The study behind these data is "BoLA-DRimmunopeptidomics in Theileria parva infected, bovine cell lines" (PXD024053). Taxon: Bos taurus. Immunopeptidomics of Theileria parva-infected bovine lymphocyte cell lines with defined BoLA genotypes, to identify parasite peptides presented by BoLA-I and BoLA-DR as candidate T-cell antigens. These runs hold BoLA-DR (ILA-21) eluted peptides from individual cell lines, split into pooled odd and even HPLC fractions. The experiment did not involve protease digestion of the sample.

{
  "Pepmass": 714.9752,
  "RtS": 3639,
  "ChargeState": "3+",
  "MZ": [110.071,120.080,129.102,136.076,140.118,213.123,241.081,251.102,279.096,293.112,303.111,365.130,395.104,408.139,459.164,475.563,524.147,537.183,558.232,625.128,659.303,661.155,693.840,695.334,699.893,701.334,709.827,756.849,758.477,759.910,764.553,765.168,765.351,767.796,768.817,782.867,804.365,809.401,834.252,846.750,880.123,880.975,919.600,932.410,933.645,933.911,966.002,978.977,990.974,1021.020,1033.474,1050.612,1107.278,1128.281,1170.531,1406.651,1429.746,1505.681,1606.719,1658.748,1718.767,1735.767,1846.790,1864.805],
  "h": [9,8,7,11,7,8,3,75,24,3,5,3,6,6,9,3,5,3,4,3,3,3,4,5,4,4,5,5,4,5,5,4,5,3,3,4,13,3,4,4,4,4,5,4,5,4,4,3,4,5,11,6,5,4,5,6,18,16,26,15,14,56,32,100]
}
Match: DYEETSTFHFTVQVHDMG 0.99
Modifications: none; Chemical formula: C94H131N23O33S; Calculated mass: 2141.9000 Da; Matched intensity: 63%; Cleavages seen: 10 of 17; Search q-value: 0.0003; Taxon: Bos taurus; Observed mass: 2141.904 Da; Order not fixed by the main ion series: D1-Y2, F10-Q13, H15-G18
Fragment assignments: y4 (459.16); y5 (558.23); y9 (1033.47); y10 (1170.53); y11++ (659.30); y12++ (709.83); y13 (1505.68); y14 (1606.72); y15 (1735.77); y16 (1864.81); b2 (279.10); b3 (408.14); b4 (537.18); y16-H2O (1846.79); a2 (251.10); internal-YE (293.11); imm(H) (110.07); imm(F) (120.08); imm(Y) (136.08)